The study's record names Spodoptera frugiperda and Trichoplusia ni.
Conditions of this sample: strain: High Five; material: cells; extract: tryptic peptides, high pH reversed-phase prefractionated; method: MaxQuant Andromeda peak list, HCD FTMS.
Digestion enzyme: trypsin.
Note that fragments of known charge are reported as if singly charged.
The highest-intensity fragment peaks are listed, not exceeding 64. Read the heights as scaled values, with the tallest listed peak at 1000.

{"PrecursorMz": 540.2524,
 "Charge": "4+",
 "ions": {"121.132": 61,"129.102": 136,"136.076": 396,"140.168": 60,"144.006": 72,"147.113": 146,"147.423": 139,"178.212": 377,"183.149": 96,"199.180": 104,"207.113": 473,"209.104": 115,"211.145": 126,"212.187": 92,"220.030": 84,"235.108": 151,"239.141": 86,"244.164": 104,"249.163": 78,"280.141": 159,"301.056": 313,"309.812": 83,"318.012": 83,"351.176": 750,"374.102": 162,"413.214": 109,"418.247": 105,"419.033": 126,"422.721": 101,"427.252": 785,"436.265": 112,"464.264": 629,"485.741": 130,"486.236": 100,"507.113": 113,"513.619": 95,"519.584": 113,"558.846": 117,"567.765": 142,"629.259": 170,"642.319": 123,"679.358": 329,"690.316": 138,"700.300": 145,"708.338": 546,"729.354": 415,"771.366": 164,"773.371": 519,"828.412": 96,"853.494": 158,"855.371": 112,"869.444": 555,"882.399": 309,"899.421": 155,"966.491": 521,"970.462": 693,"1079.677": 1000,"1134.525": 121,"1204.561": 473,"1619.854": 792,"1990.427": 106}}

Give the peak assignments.
b_4 = 351.176 | y_8 = 970.462 | b_5 = 464.264 | b_7 = 708.338 | y_10 = 1204.561 | y_3++ = 207.113 | immonium Y = 136.076 | y_7-NH3 = 882.399 | y_6 = 771.366 | b_3 = 280.141 | y_7 = 899.421 | y_1 = 147.113 | b_7-H2O = 690.316 | y_1-H2O = 129.102 | y_8++ = 485.741 | y_5 = 642.319 | b_2 = 209.104 | b_8 = 855.371 | a_5 = 436.265 | y_3 = 413.214

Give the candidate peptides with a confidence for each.
HAAAIEDM(ox)VAYAQETQHEK (99%)

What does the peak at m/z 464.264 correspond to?
m/z 464.264 represents b_5, namely the first 5 residues (HAAAI), charge 1+.